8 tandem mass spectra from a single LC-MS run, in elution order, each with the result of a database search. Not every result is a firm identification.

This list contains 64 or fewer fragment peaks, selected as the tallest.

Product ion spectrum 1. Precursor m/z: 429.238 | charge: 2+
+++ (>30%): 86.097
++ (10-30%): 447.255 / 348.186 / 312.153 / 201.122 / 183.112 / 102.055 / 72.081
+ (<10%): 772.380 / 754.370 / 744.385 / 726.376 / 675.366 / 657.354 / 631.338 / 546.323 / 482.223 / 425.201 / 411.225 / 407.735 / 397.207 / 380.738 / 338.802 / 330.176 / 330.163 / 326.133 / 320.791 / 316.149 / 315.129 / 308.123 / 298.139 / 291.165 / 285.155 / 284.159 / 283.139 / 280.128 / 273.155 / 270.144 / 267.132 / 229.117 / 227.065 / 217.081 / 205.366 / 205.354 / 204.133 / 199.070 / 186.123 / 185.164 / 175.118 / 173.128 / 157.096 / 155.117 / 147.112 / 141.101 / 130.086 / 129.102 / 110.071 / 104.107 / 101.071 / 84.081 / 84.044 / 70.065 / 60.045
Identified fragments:
imm. S: 60.045
imm. V: 72.081
imm. E-H2O: 84.044
imm. K-NH3: 84.081
imm. L/I: 86.097
imm. E: 102.055
y1-H2O: 129.102
y1-NH3: 130.086
y1: 147.112
a2: 155.117
int(VG): 157.096
b2: 183.112
y2-H2O: 186.123
int(S(-18.01)E): 199.070
int(EV-CO): 201.122
y2: 204.133
int(EV): 229.117
y3-H2O: 273.155
int(S(-18.01)EV-H2O): 280.128
a3: 284.159
y3: 291.165
int(S(-18.01)EV): 298.139
b3: 312.153
y4-H2O: 330.176
y4: 348.186
int(S(-18.01)EVV): 397.207
b4: 411.225
y5: 447.255
y6: 546.323
y7-H2O: 657.354
y7: 675.366
y8-H2O: 726.376
y8: 744.385
Match: LS(-18.01)EVVGSGK
Assignment confidence: 70%
Close rivals: LSE(-18.01)VVGSGK (20%)
Protein: Lipoamide acyltransferase component of branched-chain alpha-keto acid dehydrogenase complex, mitochondrial (Dbt, P53395)
Species: Mus musculus

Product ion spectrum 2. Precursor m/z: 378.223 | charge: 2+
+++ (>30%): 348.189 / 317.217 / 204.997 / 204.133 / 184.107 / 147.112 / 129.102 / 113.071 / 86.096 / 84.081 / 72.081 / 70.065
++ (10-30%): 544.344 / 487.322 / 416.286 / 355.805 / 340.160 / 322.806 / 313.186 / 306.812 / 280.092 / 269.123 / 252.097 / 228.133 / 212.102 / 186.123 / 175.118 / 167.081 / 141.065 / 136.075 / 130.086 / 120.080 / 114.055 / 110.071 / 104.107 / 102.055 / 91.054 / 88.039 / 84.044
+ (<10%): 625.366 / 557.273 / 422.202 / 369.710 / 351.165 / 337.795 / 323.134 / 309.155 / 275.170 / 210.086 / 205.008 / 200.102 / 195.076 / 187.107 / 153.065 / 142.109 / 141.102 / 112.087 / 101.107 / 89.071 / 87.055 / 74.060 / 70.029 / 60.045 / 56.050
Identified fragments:
imm. V: 72.081
imm. K-NH3: 84.081
imm. L/I: 86.096
imm. N: 87.055
imm. K: 101.107
a1: 113.071
y1-H2O: 129.102
y1-NH3: 130.086
b1: 141.065
y1: 147.112
a2: 184.107
y2-H2O: 186.123
y2-NH3: 187.107
b2-NH3: 195.076
int(AGA): 200.102
y2: 204.133
b2: 212.102
int(GAV): 228.133
b3-NH3: 252.097
b3: 269.123
y3: 317.217
b4-NH3: 323.134
b4: 340.160
precursor-NH3²⁺: 369.710
y4: 416.286
b5-NH3: 422.202
y5: 487.322
y6: 544.344
Match: (+26.02)-NAGAVIGK
Assignment confidence: 70%

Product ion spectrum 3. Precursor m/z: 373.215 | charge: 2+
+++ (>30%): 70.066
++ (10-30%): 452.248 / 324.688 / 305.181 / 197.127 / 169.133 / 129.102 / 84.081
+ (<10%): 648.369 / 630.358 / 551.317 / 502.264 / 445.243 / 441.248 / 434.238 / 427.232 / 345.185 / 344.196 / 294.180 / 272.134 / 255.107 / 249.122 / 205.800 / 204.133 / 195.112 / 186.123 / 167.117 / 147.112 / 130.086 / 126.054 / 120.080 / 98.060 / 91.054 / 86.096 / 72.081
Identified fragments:
imm. P: 70.066
imm. V: 72.081
imm. K-NH3: 84.081
imm. F: 120.080
y1-H2O: 129.102
y1-NH3: 130.086
y1: 147.112
a2: 167.117
int(PV-CO): 169.133
y2-H2O: 186.123
b2: 195.112
int(PV): 197.127
y2: 204.133
int(FT): 249.122
b3: 294.180
y3: 305.181
y6²⁺: 324.688
int(PVF): 344.196
y4-H2O: 434.238
b4: 441.248
int(PVFT): 445.243
y4: 452.248
int(PVFTG): 502.264
y5: 551.317
y6-H2O: 630.358
y6: 648.369
Match: PPVFTGK
Assignment confidence: 99%
Molecular formula: C36H56N8O9
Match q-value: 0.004
Protein: Lipoamide acyltransferase component of branched-chain alpha-keto acid dehydrogenase complex, mitochondrial (Dbt, P53395)
Species: Mus musculus

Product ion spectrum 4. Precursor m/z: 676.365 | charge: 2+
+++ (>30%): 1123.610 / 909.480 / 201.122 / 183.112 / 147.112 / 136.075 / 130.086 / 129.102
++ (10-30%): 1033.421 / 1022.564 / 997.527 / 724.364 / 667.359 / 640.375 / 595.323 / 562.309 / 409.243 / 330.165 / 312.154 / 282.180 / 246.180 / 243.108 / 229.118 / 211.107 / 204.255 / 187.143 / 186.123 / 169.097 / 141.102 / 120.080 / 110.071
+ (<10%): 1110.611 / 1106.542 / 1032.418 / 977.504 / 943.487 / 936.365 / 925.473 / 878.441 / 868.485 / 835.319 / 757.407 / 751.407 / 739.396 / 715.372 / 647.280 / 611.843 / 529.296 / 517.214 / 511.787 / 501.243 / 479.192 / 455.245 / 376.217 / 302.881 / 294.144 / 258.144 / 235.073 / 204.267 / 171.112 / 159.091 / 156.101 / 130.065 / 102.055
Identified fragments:
a1: 102.055
y1-H2O: 129.102
y1-NH3: 130.086
imm. Y: 136.075
y1: 147.112
imm. W: 159.091
a2: 201.122
b2-H2O: 211.107
b2: 229.118
y2: 246.180
b3-H2O: 312.154
b3: 330.165
y3: 409.243
y6²⁺: 455.245
int(EWY): 479.192
int(K(+57.02)EW): 501.243
y7²⁺: 511.787
int(TIK(+57.02)E): 529.296
y8²⁺: 562.309
y4: 595.323
y9²⁺: 611.843
precursor-H2O²⁺: 667.359
y5: 724.364
b6-H2O: 739.396
b6: 757.407
y6: 909.480
b7-H2O: 925.473
b7: 943.487
y7: 1022.564
b8: 1106.542
y8: 1123.610
Match: EVTIK(+57.02)EWYVK
Assignment confidence: 75%

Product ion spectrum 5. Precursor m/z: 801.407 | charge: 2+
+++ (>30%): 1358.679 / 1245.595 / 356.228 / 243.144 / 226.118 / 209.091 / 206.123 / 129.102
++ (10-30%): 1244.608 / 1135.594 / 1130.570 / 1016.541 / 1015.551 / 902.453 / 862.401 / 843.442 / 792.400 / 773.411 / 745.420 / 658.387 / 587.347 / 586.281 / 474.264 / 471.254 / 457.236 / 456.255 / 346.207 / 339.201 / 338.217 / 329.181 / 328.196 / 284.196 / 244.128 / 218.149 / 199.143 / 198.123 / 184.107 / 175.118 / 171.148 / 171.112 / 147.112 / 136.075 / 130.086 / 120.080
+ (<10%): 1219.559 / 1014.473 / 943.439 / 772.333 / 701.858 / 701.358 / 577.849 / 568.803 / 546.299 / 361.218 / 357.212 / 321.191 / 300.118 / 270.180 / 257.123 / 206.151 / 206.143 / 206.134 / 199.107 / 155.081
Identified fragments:
y1-H2O: 129.102
y1-NH3: 130.086
y1: 147.112
y2: 218.149
b2-NH3: 226.118
b2: 243.144
int(QQ): 257.123
y3-H2O: 328.196
y3-NH3: 329.181
b3-H2O: 338.217
b3-NH3: 339.201
y3: 346.207
b3: 356.228
int(KLN(+0.98)): 357.212
y4-H2O: 456.255
y4-NH3: 457.236
b4: 471.254
y4: 474.264
b5: 586.281
y5: 587.347
y6: 658.387
y7: 773.411
precursor-NH3²⁺: 792.400
y8: 902.453
b8: 943.439
b9: 1014.473
y10: 1130.570
y11: 1245.595
y12: 1358.679
Match: NKLN(+0.98)DLEDALQQAK with an M+1 precursor
Assignment confidence: 90%
Molecular formula: C67H113N19O26
Protein: Keratin, type II cytoskeletal 1 (KRT1, P04264)
Species: Homo sapiens

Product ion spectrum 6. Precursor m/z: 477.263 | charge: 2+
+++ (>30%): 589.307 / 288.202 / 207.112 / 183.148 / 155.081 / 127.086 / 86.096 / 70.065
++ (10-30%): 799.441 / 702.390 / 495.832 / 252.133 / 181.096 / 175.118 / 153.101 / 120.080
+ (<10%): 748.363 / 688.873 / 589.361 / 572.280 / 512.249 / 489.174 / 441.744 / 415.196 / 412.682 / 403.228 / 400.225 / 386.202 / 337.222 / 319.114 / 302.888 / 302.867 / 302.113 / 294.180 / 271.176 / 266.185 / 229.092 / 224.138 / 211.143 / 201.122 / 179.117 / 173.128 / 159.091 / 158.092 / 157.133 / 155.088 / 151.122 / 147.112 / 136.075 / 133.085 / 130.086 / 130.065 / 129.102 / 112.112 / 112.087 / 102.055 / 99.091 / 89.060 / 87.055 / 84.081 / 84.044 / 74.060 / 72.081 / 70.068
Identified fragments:
imm. P: 70.065
imm. L/I: 86.096
imm. R-NH3: 112.087
a2: 127.086
b2: 155.081
y1-NH3: 158.092
imm. W: 159.091
y1: 175.118
int(PI-CO): 183.148
int(PI): 211.143
a3: 224.138
b3: 252.133
y2-NH3: 271.176
y2: 288.202
int(WD): 302.113
y3-NH3: 386.202
y6²⁺: 400.225
y3: 403.228
int(IWD): 415.196
int(PIWD): 512.249
y4-NH3: 572.280
y4: 589.307
y5: 702.390
y6: 799.441
Match: (+26.02)-AGPIWDLR
Assignment confidence: 75%

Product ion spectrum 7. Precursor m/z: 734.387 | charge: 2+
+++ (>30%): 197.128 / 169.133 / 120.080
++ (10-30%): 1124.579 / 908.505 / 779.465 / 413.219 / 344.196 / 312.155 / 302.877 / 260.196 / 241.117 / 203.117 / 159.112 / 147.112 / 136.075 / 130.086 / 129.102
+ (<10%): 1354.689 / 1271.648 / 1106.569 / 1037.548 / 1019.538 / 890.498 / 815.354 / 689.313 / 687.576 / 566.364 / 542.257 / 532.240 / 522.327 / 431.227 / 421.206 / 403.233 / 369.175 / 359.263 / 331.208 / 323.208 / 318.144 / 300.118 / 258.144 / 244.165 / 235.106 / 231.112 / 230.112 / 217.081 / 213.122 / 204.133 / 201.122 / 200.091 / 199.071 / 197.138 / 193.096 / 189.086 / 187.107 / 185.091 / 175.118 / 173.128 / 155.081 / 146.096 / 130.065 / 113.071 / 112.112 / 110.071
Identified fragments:
a1: 112.112
imm. F: 120.080
y1-H2O: 129.102
y1-NH3: 130.086
imm. Y: 136.075
y1: 147.112
a2: 169.133
int(SL-CO): 173.128
int(SE-CO): 189.086
b2: 197.128
int(SE-H2O): 199.071
int(SL): 201.122
int(SE): 217.081
int(FS): 235.106
int(GSL): 258.144
y2: 260.196
b3: 344.196
y3: 359.263
a4: 403.233
b4-H2O: 413.219
int(GSLY): 421.206
b4: 431.227
y4: 522.327
b5-H2O: 542.257
b6: 689.313
y7: 779.465
b8-H2O: 815.354
y8-H2O: 890.498
y8: 908.505
y9-H2O: 1019.538
y9: 1037.548
y10-H2O: 1106.569
y10: 1124.579
y11: 1271.648
Match: (+26.02)-LGFSEEGSLYVLK
Assignment confidence: 85%
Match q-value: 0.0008
Protein: Calsequestrin-2 (Casq2, O09161)
Species: Mus musculus

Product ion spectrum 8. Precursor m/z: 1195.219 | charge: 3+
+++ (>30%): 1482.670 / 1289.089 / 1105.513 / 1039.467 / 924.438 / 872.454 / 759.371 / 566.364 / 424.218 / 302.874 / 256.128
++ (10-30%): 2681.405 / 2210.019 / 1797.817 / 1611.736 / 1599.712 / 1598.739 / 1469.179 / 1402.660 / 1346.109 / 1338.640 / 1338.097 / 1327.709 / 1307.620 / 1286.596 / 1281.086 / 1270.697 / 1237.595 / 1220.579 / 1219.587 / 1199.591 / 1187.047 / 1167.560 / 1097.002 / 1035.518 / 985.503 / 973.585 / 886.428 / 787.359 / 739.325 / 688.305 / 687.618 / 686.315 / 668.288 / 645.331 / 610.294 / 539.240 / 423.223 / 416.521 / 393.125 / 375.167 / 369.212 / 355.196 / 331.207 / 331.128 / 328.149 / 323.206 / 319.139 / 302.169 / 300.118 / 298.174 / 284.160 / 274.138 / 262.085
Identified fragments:
b3-H2O: 256.128
int(TC(+57.02)): 262.085
b3: 274.138
int(SLT-H2O): 284.160
int(PSD): 300.118
int(SLT): 302.169
int(NGF): 319.139
b4-H2O: 369.212
int(LTC(+57.02)): 375.167
int(TC(+57.02)M): 393.125
y3: 424.218
y4: 539.240
y5: 668.288
y6: 739.325
y8: 924.438
y9: 1039.467
y19-NH3²⁺: 1097.002
y19²⁺: 1105.513
y10: 1167.560
y20²⁺: 1187.047
y22²⁺: 1289.089
y23²⁺: 1346.109
y24²⁺: 1402.660
y12: 1482.670
y13: 1611.736
y15: 1797.817
y19: 2210.019
Match: SVSLTC(+57.02)MINGFYPSDISVEWEKN(+0.98)GKAEDNYK with an M+1 precursor
Assignment confidence: 90%
Molecular formula: C157H236N38O54S2

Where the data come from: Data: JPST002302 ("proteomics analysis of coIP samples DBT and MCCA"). Organism(s): Mus musculus. Sample details: genotype: wild type; treatment: anti-DBT antibody pull-down. Protease: trypsin. Instrument and fragmentation method: Q Exactive, HCD.